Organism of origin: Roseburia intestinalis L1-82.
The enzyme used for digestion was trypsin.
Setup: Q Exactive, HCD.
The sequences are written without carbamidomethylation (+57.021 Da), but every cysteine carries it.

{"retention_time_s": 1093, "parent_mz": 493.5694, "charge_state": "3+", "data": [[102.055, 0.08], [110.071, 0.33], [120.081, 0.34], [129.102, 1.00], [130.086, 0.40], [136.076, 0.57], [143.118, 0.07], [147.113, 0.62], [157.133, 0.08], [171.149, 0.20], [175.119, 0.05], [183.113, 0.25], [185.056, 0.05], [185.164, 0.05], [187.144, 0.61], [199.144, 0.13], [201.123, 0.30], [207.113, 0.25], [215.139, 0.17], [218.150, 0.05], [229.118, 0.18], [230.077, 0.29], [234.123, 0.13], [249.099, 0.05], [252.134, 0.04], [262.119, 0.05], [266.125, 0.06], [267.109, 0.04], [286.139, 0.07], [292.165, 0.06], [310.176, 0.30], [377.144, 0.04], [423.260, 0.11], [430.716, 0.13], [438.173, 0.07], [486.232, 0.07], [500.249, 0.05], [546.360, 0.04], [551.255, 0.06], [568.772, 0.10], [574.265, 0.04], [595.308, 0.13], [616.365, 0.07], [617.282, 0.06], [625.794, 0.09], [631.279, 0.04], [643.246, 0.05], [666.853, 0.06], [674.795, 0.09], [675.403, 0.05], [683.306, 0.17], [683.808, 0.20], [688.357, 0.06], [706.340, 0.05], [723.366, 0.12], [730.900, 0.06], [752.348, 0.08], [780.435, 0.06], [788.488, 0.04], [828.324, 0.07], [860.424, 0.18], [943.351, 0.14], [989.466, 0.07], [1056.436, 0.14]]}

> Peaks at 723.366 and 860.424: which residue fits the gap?
That is a gap of 137.058, so it matches histidine (H) (residue mass 137.059).

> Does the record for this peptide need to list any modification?
No modification to report.

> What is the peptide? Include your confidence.
- LDNFEHQGDIYK | high, 99%

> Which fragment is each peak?
102.055 is E immonium | 110.071 is H immonium | 120.081 is F immonium | 129.102 is y1-H2O | 130.086 is y1-NH3 | 136.076 is Y immonium | 147.113 is y1 | 201.123 is a2 | 229.118 is b2 | 230.077 is int DN | 234.123 is int NF-CO | 249.099 is int EH-H2O | 262.119 is int NF | 266.125 is int HQ | 267.109 is int EH | 286.139 is int GDI | 292.165 is y2-H2O | 310.176 is y2 | 377.144 is int DNF | 423.260 is y3 | 430.716 is y7^2 | 438.173 is int HQGD | 486.232 is y8-H2O^2 | 568.772 is y9^2 | 595.308 is y5 | 617.282 is y10-NH3^2 | 625.794 is y10^2 | 674.795 is y11-NH3^2 | 683.306 is y11^2 | 683.808 is y11^2 13C | 706.340 is y6-NH3 | 723.366 is y6 | 860.424 is y7 | 989.466 is y8 | 1056.436 is b9

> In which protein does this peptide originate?
Endosialidase (ROSINTL182_06309, C7G8T3), residues 54 to 65; number of other genes with the same peptide: 1.

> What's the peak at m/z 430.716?
m/z: 430.716 | Ion: y7^2 | Description: the last 7 residues (HQGDIYK), charge 2+

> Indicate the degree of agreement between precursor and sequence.
Error +1.8 ppm vs. calculated m/z 493.5685.